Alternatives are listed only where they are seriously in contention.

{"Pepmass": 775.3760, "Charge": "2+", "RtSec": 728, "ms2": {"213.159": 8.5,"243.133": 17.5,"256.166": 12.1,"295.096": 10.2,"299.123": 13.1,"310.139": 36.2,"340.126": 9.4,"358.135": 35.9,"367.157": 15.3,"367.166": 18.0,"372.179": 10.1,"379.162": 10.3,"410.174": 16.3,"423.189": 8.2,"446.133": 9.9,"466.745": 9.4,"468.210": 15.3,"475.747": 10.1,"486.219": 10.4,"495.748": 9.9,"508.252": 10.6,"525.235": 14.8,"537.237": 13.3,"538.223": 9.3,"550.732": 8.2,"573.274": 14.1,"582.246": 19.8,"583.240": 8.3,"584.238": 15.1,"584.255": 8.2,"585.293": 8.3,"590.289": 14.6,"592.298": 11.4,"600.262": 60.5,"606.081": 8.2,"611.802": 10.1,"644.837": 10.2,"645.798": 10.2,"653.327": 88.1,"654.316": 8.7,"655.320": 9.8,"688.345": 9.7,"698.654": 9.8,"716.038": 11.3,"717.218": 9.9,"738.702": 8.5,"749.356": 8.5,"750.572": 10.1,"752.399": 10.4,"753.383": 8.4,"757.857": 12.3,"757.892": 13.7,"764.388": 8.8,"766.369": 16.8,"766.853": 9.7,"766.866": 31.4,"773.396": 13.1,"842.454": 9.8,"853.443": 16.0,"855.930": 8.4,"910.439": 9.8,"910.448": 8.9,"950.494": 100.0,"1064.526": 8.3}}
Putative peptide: EIENNPTVKASGYQ, probability 99%
PTMs: none | Molecular formula: C66H104N18O25 | Calculated mass: 1548.7420 Da | Precursor error: -2.9 ppm | Explained intensity: 60% | Bond coverage: 10 of 13 | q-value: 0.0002 | From protein: Hepatoma-derived growth factor (Hdgf, P51859) | Position in protein: 88-101 | Organism: Mus musculus | Order taken from the database: E1-I2, A10-S11, Y13-Q14
Ions assigned: y2 (310.139) | y3 (367.166) | y5 (525.235) | y6 (653.327) | y7 (752.399) | y8 (853.443) | y9 (950.494) | y9++ (475.747) | y10 (1064.526) | y12++ (654.316) | b2 (243.133) | b3 (372.179) | b4 (486.219) | b5 (600.262) | b11++ (592.298) | y9-H2O++ (466.745) | y12-NH3++ (645.798) | b4-H2O (468.210) | b5-H2O (582.246) | b5-NH3 (583.240) | b12-H2O++ (611.802) | precursor-H2O++ (766.369) | precursor-NH3++ (766.866) | internal-ENN-H2O (340.126) | internal-ENN (358.135) | internal-ASGY (379.162)

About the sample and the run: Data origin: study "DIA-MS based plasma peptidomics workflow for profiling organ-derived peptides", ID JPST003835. Material from Mus musculus was analysed. Sample details: material: kidney; extract: endogenous peptide extract. Prep note: protease digestion skipped. Instrument = timsTOF HT.